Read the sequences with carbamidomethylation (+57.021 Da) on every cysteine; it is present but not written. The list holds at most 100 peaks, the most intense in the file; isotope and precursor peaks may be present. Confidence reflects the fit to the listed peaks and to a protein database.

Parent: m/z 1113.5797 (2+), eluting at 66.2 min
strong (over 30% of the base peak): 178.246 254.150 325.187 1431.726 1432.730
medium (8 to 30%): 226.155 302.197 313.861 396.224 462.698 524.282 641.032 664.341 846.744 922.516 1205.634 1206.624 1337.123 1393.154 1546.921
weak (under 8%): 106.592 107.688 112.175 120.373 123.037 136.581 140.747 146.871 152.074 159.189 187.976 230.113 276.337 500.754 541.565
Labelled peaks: 922.516 is y7; 1205.634 is y10 +PAD; 1431.726 is y12 +PE; 254.150 is b2 +[+26.0157]-NI; 325.187 is b3 +A; 396.224 is b4 +A; 524.282 is b5 +Q; 664.341 is b7-H2O; 226.155 is a2; 230.113 is int QT; 1432.730 is y12 13C
First choice: [+26.0157]-NIAAQTGIPEPADWFSTLLR (0.40)
Neutral mass: 2225.145 Da

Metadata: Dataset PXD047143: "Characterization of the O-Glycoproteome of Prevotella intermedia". Source organism: Prevotella intermedia ATCC 25611 = DSM 20706. Enzyme: trypsin. Instrument: Orbitrap Fusion Lumos (fragmentation by HCD).